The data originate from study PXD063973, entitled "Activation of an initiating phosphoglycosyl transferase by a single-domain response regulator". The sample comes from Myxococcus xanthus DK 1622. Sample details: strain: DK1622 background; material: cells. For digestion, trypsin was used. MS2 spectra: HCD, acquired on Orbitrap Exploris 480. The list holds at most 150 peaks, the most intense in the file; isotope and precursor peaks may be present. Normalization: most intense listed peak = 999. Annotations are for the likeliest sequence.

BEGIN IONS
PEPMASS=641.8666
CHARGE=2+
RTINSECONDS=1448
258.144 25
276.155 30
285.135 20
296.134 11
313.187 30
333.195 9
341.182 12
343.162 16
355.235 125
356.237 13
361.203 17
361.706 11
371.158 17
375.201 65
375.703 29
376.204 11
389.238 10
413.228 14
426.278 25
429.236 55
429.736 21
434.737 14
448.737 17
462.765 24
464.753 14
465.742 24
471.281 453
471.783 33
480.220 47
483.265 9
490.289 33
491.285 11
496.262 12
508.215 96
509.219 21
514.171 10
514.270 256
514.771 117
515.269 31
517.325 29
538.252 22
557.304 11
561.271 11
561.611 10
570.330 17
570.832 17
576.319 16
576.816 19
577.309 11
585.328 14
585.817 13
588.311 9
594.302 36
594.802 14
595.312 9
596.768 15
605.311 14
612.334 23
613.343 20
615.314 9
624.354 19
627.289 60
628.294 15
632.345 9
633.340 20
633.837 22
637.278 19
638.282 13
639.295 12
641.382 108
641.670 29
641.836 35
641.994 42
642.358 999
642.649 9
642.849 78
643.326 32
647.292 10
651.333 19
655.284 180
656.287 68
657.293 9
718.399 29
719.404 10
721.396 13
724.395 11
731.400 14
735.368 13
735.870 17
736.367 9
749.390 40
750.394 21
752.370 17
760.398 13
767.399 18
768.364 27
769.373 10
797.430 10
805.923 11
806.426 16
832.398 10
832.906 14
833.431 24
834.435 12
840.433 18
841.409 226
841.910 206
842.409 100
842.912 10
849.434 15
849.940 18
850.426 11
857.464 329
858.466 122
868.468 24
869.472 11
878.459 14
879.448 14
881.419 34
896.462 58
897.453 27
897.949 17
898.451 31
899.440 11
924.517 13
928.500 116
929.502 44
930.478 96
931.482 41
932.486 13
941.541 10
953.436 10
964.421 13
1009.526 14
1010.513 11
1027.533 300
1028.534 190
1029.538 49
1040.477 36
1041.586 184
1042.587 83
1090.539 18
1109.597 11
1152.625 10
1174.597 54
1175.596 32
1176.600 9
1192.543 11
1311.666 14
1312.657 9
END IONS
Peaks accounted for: 313.187 int(QLA), 355.235 b(3), 356.237 b(3) 13C, 413.228 y(3), 426.278 b(4), 429.236 y(7)²⁺, 429.736 y(7)²⁺ 13C, 464.753 y(8)²⁺, 496.262 y(4)-H2O, 514.270 y(4), 515.269 y(4) 13C, 576.319 y(10)-H2O²⁺, 576.816 y(10)-NH3²⁺, 585.328 y(10)²⁺, 760.398 y(6), 840.433 y(7)-NH3, 857.464 y(7), 858.466 y(7) 13C, 928.500 y(8), 929.502 y(8) 13C, 1041.586 y(9), 1042.587 y(9) 13C, 1152.625 y(10)-NH3
Peptide candidates:
  IQLAPFVTHTR (very high)
Theoretical neutral mass: 1281.7194 Da
Error: -0.6 ppm
Intensity explained: 22%
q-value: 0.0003
From protein: S-(hydroxymethyl)glutathione dehydrogenase (MXAN_7094, Q1CWL6)
Protein positions: 335-345
Species: Myxococcus xanthus
Order not fixed by the main ion series: F6-V7, H9-R11
Probable co-eluting peptide: KIPDSAHFPPDIDTLEK, charge 3, m/z 641.67; its peaks: 276.155 y(2), 389.238 y(3), 490.289 y(4), 605.311 y(5), 612.334 b(6), 718.399 y(6), 833.431 y(7), 896.462 b(8), 930.478 y(8), 1027.533 y(9), 1174.597 y(10), 1311.666 y(11)